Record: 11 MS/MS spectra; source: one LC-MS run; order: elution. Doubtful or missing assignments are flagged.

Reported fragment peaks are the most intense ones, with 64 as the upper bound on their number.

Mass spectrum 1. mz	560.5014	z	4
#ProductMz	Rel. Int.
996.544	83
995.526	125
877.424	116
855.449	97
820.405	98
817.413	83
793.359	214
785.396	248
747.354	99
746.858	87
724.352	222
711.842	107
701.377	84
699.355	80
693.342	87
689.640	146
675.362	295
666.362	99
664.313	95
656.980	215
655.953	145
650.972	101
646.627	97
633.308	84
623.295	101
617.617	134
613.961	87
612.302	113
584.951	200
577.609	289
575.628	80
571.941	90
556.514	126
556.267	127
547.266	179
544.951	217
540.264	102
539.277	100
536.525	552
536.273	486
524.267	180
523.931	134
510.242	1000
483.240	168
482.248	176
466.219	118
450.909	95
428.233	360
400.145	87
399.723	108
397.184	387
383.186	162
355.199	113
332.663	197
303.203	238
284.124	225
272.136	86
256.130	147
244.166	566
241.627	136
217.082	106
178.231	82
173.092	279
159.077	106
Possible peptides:
1. ATTDNS[+79.9663]PSSKAEDGPAKEEPK: 0.80
Ions assigned:
244.166 y2
428.233 y8²⁺
173.092 b2
785.396 y15²⁺
524.267 y15³⁺+i
256.130 b3-H2O
689.640 y19³⁺
655.953 y18³⁺
617.617 y17³⁺
523.931 y15³⁺
355.199 y3-H2O
399.723 y7²⁺
855.449 y8
693.342 y13²⁺
701.377 y6

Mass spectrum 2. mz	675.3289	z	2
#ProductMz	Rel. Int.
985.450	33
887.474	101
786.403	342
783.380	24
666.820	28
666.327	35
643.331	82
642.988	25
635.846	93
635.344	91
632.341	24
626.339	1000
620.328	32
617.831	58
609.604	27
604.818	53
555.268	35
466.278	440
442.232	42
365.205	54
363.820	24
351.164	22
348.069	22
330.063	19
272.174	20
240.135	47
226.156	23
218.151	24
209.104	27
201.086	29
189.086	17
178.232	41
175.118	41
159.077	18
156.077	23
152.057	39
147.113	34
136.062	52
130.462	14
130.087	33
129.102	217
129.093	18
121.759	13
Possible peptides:
1. AHRPSAPS[+79.9663]PPPR: 0.99
Calculated monoisotopic mass: 1348.6401 Da
Intensity explained: 64%
Protein's organism: Mus musculus
Ions assigned:
626.339 parent-H3PO4²⁺
466.278 y4
786.403 b8-H3PO4
887.474 y9-H3PO4
365.205 b3
442.232 b9-H3PO4²⁺
175.118 y1
666.327 parent-H2O²⁺
985.450 y9
620.328 b6
666.820 parent-NH3²⁺
209.104 b2
272.174 y2
159.077 internal SA

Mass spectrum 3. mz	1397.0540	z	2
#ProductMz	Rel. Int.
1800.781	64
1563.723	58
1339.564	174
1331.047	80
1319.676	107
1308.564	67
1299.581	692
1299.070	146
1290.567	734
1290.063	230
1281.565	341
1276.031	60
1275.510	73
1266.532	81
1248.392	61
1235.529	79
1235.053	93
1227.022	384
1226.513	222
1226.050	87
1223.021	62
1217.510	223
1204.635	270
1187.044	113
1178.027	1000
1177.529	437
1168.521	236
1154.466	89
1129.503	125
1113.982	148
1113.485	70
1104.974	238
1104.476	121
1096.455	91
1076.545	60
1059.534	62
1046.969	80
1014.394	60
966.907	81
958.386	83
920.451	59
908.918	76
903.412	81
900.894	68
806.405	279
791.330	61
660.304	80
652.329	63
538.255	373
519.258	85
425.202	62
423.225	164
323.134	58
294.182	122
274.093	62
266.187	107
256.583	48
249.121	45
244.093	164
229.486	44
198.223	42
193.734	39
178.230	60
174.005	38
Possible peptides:
1. ENPPVEDS[+79.9663]S[+79.9663]DEDDKRNPGNLYDK: 0.90
Calculated monoisotopic mass: 2792.0852 Da
Intensity explained: 24%
Protein's organism: Mus musculus
Ions assigned:
1227.022 y21-H3PO4²⁺+i
806.405 y7
1204.635 y10
1217.510 b21-H3PO4²⁺
1226.513 y21-H3PO4²⁺
244.093 b2
1319.676 y11
519.258 b5-H2O
903.412 y8-NH3
1275.510 y21²⁺
652.329 y5
425.202 y3
1059.534 y9-NH3
1076.545 y9
920.451 y8
1563.723 y13
323.134 b3-H2O

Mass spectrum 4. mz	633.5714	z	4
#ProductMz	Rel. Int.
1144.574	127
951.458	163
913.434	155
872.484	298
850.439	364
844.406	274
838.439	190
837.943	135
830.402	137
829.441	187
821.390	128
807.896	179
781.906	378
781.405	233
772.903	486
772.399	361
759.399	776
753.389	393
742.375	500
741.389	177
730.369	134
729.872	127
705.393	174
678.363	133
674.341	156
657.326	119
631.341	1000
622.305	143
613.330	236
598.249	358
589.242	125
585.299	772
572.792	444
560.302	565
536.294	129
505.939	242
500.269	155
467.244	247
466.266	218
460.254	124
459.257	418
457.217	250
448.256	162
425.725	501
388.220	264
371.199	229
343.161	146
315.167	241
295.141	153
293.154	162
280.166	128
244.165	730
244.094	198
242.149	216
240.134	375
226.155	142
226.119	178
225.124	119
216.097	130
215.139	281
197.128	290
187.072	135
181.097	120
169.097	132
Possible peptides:
1. ELEKPMQSKPQS[+79.9663]PVIQATAGSPK: 0.60
2. ELEKPMQS[+79.9663]KPQSPVIQATAGSPK: 0.30
Protein's organism: Mus musculus
Ions assigned under the best match:
631.341 y7
759.399 y8
244.165 y2
560.302 y6
742.375 y8-NH3
459.257 y5
781.906 b14-H3PO4²⁺+i
872.484 y9
215.139 a2
388.220 y4
613.330 y7-H2O
781.405 b14-H3PO4²⁺
838.439 b15-H3PO4²⁺+i
741.389 y8-H2O
500.269 b4
226.155 y2-H2O
830.402 b14²⁺
837.943 b15-H3PO4²⁺
216.097 internal AGS
821.390 b14-H2O²⁺
589.242 internal PQS[+79.9663]PV
225.124 b2-H2O

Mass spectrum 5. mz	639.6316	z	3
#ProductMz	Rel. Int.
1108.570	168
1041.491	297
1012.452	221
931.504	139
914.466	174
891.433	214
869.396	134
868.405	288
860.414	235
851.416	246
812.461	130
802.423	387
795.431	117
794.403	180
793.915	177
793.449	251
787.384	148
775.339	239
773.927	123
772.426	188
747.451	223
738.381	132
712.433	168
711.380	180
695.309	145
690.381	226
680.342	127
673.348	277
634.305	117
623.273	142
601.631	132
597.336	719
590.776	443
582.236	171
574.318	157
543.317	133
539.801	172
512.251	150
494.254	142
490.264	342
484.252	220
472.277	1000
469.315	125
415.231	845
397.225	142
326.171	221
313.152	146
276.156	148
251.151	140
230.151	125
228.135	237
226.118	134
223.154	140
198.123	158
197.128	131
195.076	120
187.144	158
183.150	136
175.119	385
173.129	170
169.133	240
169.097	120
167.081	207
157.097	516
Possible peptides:
1. VGASTKLDSS[+79.9663]PVLS[+79.9663]PGNK: 0.70
2. VGASTKLDS[+79.9663]SPVLS[+79.9663]PGNK: 0.20
Protein's organism: Mus musculus
Ions assigned under the best match:
415.231 y4
597.336 y6-H3PO4
157.097 b2
793.449 y8-H3PO4
228.135 b3
860.414 y17-H3PO4²⁺
484.252 y5-H3PO4
891.433 y8
772.426 b8
582.236 y5
695.309 y6
397.225 y8-H3PO4²⁺

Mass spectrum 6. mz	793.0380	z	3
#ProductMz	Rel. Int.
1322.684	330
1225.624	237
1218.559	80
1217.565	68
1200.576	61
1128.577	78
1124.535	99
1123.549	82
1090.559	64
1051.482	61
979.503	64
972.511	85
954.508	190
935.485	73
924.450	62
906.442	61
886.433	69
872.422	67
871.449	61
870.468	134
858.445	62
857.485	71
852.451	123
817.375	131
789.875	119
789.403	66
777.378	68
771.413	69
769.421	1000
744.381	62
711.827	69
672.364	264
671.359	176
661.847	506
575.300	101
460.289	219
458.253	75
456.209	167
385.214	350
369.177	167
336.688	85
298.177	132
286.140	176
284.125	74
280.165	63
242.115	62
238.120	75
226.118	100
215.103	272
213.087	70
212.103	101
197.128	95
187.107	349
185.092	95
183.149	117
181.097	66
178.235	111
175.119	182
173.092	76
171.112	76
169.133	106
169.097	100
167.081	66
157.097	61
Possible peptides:
1. DVATSPIS[+79.9663]PTENNTTPPDALTR: 0.35
2. DVATSPISPTENNT[+79.9663]TPPDALTR: 0.25
3. DVATS[+79.9663]PISPTENNTTPPDALTR: 0.15
4. DVATSPISPT[+79.9663]ENNTTPPDALTR: 0.05
Ions assigned under the best match:
769.421 y7
385.214 y7²⁺
187.107 a2
215.103 b2
672.364 y6
460.289 y4
175.119 y1
286.140 b3
456.209 b5-H2O
369.177 b4-H2O
870.468 y8
298.177 internal SPI
852.451 y8-H2O
185.092 internal SP
336.688 y6²⁺
171.112 internal VA
173.092 internal AT
284.125 internal PDA
213.087 internal PD
167.081 internal SP-H2O
280.165 internal SPI-H2O
157.097 internal SP-CO

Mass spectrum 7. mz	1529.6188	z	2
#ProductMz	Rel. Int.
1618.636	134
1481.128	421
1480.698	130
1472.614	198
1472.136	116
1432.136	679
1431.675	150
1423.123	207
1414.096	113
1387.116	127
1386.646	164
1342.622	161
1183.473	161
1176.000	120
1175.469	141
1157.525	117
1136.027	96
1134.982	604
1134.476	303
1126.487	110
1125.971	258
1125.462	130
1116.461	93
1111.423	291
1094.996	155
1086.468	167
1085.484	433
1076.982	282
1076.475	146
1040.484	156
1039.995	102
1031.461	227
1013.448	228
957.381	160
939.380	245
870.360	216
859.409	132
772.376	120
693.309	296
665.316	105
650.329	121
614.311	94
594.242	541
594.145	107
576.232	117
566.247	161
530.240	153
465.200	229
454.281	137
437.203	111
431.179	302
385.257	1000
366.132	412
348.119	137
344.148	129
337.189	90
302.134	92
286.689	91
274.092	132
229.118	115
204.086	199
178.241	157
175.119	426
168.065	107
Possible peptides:
1. YSDVEVPASVTGHSFAS[+79.9663]DGDSGTC[+57.0215]S[+79.9663]PLR: 0.55
2. YSDVEVPASVTGHS[+79.9663]FASDGDSGTC[+57.0215]S[+79.9663]PLR: 0.30
Protein's organism: Mus musculus
Ions assigned under the best match:
385.257 y3
1134.982 y22-H3PO4²⁺+i
594.242 b5
175.119 y1
366.132 b3
1134.476 y22-H3PO4²⁺
431.179 internal SDVE
693.309 b6
1111.423 y10-H2O
939.380 y8-H2O
465.200 b4
1031.461 y10-H3PO4
870.360 y7
1342.622 b13
1183.473 y22²⁺
566.247 a5
957.381 y8
454.281 y4-H3PO4
348.119 b3-H2O
1618.636 y15-H3PO4
859.409 y8-H3PO4
344.148 internal DVE
772.376 y7-H3PO4
576.232 b5-H2O
229.118 internal VE
437.203 a4
665.316 a6
614.311 y5-H3PO4
302.134 internal SDV

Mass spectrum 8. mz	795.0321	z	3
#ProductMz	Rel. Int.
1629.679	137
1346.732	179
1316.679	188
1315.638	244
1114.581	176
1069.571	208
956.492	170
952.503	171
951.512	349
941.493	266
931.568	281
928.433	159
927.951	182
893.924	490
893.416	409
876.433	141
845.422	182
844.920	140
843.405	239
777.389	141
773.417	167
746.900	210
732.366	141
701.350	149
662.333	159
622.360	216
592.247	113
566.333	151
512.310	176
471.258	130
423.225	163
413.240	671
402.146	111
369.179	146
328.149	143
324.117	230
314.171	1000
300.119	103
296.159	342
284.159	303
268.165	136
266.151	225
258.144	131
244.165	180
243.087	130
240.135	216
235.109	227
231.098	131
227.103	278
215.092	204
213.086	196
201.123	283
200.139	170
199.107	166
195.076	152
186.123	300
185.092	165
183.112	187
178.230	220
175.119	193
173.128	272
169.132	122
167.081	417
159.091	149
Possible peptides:
1. LSTEPS[+79.9663]PEFSNYSEIAKFEK: 0.90
Calculated monoisotopic mass: 2382.0668 Da
Intensity explained: 20%
Protein's organism: Mus musculus
Ions assigned:
951.512 y8
284.159 b3-H2O
201.123 b2
173.128 a2
1315.638 y11
622.360 y5
183.112 b2-H2O
845.422 y14²⁺+i
927.951 y16-H3PO4²⁺
1114.581 y9
423.225 y3
844.920 y14²⁺
258.144 y2-H2O

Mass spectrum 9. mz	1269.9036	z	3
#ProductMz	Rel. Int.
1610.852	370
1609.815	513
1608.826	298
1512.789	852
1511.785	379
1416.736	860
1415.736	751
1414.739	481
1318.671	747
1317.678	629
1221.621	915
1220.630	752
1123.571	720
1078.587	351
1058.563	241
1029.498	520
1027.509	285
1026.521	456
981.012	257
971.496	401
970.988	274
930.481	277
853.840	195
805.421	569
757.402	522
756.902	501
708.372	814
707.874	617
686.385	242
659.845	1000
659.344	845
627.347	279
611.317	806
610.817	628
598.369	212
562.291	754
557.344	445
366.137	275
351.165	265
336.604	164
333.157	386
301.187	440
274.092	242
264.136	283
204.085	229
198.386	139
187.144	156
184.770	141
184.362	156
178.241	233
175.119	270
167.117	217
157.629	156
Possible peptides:
1. TLGSQS[+79.9663]FNTSDSTMLTPPSS[+79.9663]PPPPPPPNEEPATLR: 0.05
2. T[+79.9663]LGSQSFNTSDSTMLTPPSS[+79.9663]PPPPPPPNEEPATLR: 0.05
3. TLGS[+79.9663]QSFNTSDSTMLTPPSS[+79.9663]PPPPPPPNEEPATLR: 0.05
4. TLGSQSFNTSDSTMLT[+79.9663]PPSS[+79.9663]PPPPPPPNEEPATLR: 0.05
Ions assigned under the best match:
659.845 y12²⁺+i
1416.736 y13+2i
659.344 y12²⁺
708.372 y13²⁺+i
611.317 y11²⁺+i
562.291 y10²⁺
1220.630 y11
1415.736 y13+i
1318.671 y12+i
1123.571 y10
1317.678 y12
610.817 y11²⁺
707.874 y13²⁺
1414.739 y13
1026.521 y9
557.344 y5
1511.785 y14
1608.826 y15
175.119 y1
686.385 y6
187.144 a2

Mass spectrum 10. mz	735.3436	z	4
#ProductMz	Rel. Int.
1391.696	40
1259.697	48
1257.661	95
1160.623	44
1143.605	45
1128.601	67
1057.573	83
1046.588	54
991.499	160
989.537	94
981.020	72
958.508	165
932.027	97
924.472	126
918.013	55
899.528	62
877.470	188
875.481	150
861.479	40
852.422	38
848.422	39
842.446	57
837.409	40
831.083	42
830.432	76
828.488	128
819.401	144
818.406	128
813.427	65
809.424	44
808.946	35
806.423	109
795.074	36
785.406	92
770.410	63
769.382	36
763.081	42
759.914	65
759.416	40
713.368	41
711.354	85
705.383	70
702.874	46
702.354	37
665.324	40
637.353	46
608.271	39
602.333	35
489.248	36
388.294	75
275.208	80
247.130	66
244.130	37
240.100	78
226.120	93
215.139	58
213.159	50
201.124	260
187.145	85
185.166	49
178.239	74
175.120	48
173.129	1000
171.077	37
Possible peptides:
1. SLS[+79.9663]TSGES[+79.9663]LYHVLGLDKNATSDDIKK: 0.15
2. SLSTS[+79.9663]GES[+79.9663]LYHVLGLDKNATSDDIKK: 0.15
3. SLS[+79.9663]TS[+79.9663]GESLYHVLGLDKNATSDDIKK: 0.10
4. SLST[+79.9663]SGES[+79.9663]LYHVLGLDKNATSDDIKK: 0.10
Ions assigned under the best match:
173.129 a2
201.124 b2
877.470 y8
991.499 y9
806.423 y7
275.208 y2
388.294 y3
705.383 y6
759.914 y14²⁺+i
702.874 y13²⁺
759.416 y14²⁺
808.946 y15²⁺

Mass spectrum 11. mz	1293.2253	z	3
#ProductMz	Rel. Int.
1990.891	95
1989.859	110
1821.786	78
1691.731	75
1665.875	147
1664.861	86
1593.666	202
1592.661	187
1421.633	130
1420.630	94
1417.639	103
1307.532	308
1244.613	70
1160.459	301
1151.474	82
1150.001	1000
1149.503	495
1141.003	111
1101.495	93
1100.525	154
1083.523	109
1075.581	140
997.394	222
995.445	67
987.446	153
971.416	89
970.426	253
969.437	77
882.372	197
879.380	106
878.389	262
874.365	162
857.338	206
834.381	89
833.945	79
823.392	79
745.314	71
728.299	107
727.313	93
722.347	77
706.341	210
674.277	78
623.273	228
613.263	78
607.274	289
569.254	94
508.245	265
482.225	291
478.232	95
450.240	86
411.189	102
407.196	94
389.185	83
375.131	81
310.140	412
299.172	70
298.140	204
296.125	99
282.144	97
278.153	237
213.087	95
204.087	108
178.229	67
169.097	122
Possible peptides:
1. QGLEAMDEILSS[+79.9663]PEPPDPAEVGDLFYDC[+57.0215]VDTEMK: 0.85
2. QGLEAMDEILS[+79.9663]SPEPPDPAEVGDLFYDC[+57.0215]VDTEMK: 0.15
Calculated monoisotopic mass: 3876.6345 Da
Intensity explained: 75%
Protein's organism: Mus musculus
Ions assigned under the best match:
1150.001 y20²⁺+i
1149.503 y20²⁺
310.140 internal PPD
1307.532 y10
1160.459 y9
482.225 b5-NH3
607.274 internal PPDPAE
508.245 y4
970.426 b9-NH3
278.153 y2
623.273 y5
997.394 y8
857.338 b8-NH3
298.140 internal PAE
1593.666 y13+i
882.372 y7
1592.661 y13
874.365 b8
1100.525 b10
987.446 b9
1421.633 y11+i
169.097 internal PA
1141.003 y20-NH3²⁺
728.299 b7-NH3
411.189 b4-NH3
282.144 b3-NH3
478.232 internal PPDPA
213.087 internal PD
1420.630 y11
407.196 y3
569.254 internal PAEVGD
727.313 b7-H2O
389.185 y3-H2O
375.131 internal DC[+57.0215]V
613.263 b6-NH3
969.437 b9-H2O
722.347 y6
1691.731 y14
745.314 b7
299.172 b3

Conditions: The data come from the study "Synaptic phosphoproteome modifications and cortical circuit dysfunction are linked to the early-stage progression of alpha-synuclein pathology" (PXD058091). organism=Mus musculus. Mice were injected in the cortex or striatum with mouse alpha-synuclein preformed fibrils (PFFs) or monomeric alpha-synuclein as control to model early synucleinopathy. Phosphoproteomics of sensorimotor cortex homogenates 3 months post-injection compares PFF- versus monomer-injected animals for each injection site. Conditions of this sample: strain: C57; material: sensorimotor cortex homogenate; treatment: alpha-synuclein preformed fibrils; time: 3 months post-injection; extract: phosphopeptide enrichment (PolyMAC). Digestion was done with trypsin. These are HCD spectra acquired on Orbitrap Fusion Lumos.